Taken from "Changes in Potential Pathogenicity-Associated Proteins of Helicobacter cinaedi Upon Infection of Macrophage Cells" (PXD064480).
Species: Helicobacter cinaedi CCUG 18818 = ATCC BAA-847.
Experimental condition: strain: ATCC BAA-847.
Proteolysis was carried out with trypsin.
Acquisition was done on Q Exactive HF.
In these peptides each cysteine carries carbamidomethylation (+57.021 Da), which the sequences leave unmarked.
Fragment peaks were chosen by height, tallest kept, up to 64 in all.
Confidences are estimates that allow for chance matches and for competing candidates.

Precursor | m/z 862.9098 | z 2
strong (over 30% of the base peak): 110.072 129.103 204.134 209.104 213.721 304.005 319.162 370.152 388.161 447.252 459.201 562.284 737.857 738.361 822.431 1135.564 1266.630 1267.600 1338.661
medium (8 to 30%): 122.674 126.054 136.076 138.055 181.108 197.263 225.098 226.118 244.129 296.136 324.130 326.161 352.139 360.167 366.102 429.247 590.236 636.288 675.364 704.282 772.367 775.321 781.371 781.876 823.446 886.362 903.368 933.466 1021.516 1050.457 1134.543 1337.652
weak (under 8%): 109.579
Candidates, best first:
* YSHAMNAQFLDKDGK: very strong
PTMs: none
Chemical formula: C75H113N21O24S
Monoisotopic mass: 1723.7988 Da
Mass error: +3.6 ppm
Bond coverage: 13 of 14
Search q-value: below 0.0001
From protein: Proline--tRNA ligase (proS, A0AAI8MNU5)
Species: Helicobacter cinaedi
Neutral mass: 1723.805 Da
Fragment assignments: 110.072 = imm. H, 388.161 = b3, 209.104 = int HA, 1266.630 = y11, 459.201 = b4, 319.162 = y3, 447.252 = y4, 370.152 = b3-H2O, 204.134 = y2, 738.361 = y13^2+ M+1, 129.103 = y1-H2O, 1338.661 = y12 M+1, 562.284 = y5, 1135.564 = y10, 737.857 = y13^2+, 822.431 = y7, 1337.652 = y12, 1021.516 = y9, 225.098 = int SH, 675.364 = y6, 429.247 = y4-H2O, 781.876 = y14^2+ M+1, 903.368 = b8, 181.108 = int HA-CO, 775.321 = b7, 244.129 = int DK, 590.236 = b5, 704.282 = b6, 296.136 = int SHA, 933.466 = y8-NH3, 886.362 = b8-NH3, 1050.457 = b9, 360.167 = a3, 136.076 = imm. Y, 781.371 = y14^2+, 772.367 = y14-H2O^2+